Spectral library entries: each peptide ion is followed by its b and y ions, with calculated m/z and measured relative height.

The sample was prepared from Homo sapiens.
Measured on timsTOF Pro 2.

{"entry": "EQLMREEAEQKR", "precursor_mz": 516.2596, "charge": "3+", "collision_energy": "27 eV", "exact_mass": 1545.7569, "moz": [316.180, 371.193, 431.272, 523.273, 560.315, 588.793, 631.352, 645.335, 658.334, 709.364, 760.395, 889.437], "height": [44, 34, 55, 41, 59, 91, 35, 100, 6, 11, 6, 22], "annotation": ["y5++", "b3", "y3", "y8++", "y4", "y9++", "y5", "y10++", "b5", "y11++", "y6", "y7"]}

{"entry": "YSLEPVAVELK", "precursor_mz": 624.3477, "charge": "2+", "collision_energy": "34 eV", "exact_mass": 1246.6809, "moz": [251.103, 260.197, 364.187, 389.239, 488.308, 493.229, 559.345, 658.413, 755.466, 884.509, 997.593, 1084.625], "height": [23, 30, 23, 43, 34, 42, 17, 54, 100, 7, 29, 8], "annotation": ["b2", "y2", "b3", "y3", "y4", "b4", "y5", "y6", "y7", "y8", "y9", "y10"]}

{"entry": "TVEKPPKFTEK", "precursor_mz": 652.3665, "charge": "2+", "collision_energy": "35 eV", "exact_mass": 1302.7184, "moz": [330.166, 377.203, 458.261, 524.271, 555.314, 652.366, 749.419, 780.461, 846.472, 974.567, 1103.609, 1157.620], "height": [52, 19, 27, 9, 21, 66, 39, 88, 100, 54, 9, 11], "annotation": ["b3", "y3", "b4", "y4", "b5", "y5", "y6", "b7", "y7", "y8", "y9", "b10"]}

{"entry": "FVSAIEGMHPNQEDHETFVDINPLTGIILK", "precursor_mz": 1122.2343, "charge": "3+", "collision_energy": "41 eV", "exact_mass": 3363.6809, "moz": [405.213, 518.297, 543.386, 835.402, 854.571, 911.397, 968.614, 972.461, 1081.698, 1084.989, 1142.502, 1196.725, 1199.044, 1256.066, 1265.651, 1359.681, 1440.658, 1442.862], "height": [85, 77, 100, 38, 17, 53, 48, 80, 72, 68, 63, 55, 18, 62, 50, 17, 77, 17], "annotation": ["b4", "b5", "y5", "b8", "y8", "b16++", "y9", "b9", "y10", "b19++", "b20++", "y11", "b21++", "b22++", "y22++", "y24++", "b13", "y13"]}

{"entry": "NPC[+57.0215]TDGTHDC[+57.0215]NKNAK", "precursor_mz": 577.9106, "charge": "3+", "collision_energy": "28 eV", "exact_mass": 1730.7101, "moz": [332.193, 493.727, 572.762, 574.331, 579.701, 630.275, 680.799, 760.814, 809.341, 849.388, 986.447], "height": [57, 64, 23, 48, 100, 61, 60, 39, 24, 50, 11], "annotation": ["y3", "y8++", "y10++", "y5", "b10++", "y11++", "y12++", "y13++", "y14++", "y7", "y8"]}

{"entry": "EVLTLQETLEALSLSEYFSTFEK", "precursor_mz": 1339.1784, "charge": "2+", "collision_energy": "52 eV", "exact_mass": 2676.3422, "moz": [342.202, 423.224, 443.250, 524.271, 556.334, 611.304, 684.393, 758.372, 813.435, 914.483, 921.435, 1050.478, 1137.510, 1156.610, 1227.647, 1250.594, 1337.626, 1340.731, 1450.710, 1521.747, 1540.847, 1627.879, 1650.790], "height": [49, 27, 26, 51, 48, 100, 28, 35, 24, 12, 53, 25, 46, 51, 13, 29, 22, 24, 57, 30, 11, 65, 39], "annotation": ["b3", "y3", "b4", "y4", "b5", "y5", "b6", "y6", "b7", "b8", "y7", "y8", "y9", "b10", "b11", "y10", "y11", "b12", "y12", "y13", "b14", "b15", "y14"]}

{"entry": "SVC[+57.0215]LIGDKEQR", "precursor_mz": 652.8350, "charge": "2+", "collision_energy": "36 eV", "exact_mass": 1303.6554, "moz": [303.178, 347.138, 432.220, 460.222, 560.315, 573.307, 630.328, 675.342, 732.363, 845.448, 958.532, 1118.562], "height": [19, 43, 5, 9, 25, 12, 10, 17, 100, 21, 22, 14], "annotation": ["y2", "b3", "y3", "b4", "y4", "b5", "b6", "y5", "y6", "y7", "y8", "y9"]}

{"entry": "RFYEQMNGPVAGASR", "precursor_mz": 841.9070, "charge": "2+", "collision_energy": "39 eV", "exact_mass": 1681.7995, "moz": [390.210, 461.247, 467.240, 596.283, 657.368, 714.389, 724.341, 855.382, 969.425, 1026.446, 1087.531, 1379.637, 1421.663, 1526.706], "height": [62, 31, 76, 50, 32, 33, 83, 13, 37, 100, 60, 37, 44, 28], "annotation": ["y4", "y5", "b3", "b4", "y7", "y8", "b5", "b6", "b7", "b8", "y11", "y13", "b13", "y14"]}

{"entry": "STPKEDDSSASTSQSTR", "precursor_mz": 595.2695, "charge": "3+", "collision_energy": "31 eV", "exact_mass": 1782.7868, "moz": [578.289, 658.304, 679.337, 766.369, 1241.524, 1370.567], "height": [41, 16, 100, 61, 51, 38], "annotation": ["y5", "b6", "y6", "y7", "y12", "y13"]}

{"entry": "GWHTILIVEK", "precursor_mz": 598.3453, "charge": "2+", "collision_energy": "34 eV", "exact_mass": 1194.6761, "moz": [276.155, 375.224, 482.215, 488.308, 595.299, 708.383, 714.476, 815.524, 821.467, 952.583, 1138.662], "height": [85, 79, 49, 69, 100, 14, 100, 31, 76, 35, 14], "annotation": ["y2", "y3", "b4", "y4", "b5", "b6", "y6", "y7", "b7", "y8", "y9"]}